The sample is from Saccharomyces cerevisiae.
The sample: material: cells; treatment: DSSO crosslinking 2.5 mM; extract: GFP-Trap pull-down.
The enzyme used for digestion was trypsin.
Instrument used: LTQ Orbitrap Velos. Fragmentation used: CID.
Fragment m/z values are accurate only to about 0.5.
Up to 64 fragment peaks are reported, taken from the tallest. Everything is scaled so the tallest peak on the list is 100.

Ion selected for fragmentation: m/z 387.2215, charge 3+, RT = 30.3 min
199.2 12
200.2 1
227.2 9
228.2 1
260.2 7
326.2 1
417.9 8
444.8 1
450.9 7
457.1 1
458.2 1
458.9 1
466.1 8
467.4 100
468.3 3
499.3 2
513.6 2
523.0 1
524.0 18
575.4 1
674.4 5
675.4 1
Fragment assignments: 260.2 [y2 +LK], 417.9 [y7^2+], 467.4 [y8^2+ +V], 524.0 [y9^2+ +L], 227.2 [b2 +LL], 450.9 [b8^2+], 199.2 [a2]
Best match: LLVGNKC[Carbamidomethyl]DLK
Assignment confidence: fairly confident, 90%
Alternatives: none in contention
Elemental formula: C50H90N14O15S | Calculated mass: 1158.6431 Da | Mass error: -0.4 ppm | Matched intensity: 83% | Backbone bonds with an ion: 4 of 9 | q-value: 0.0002 | Order taken from the database: G4-D8, L9-K10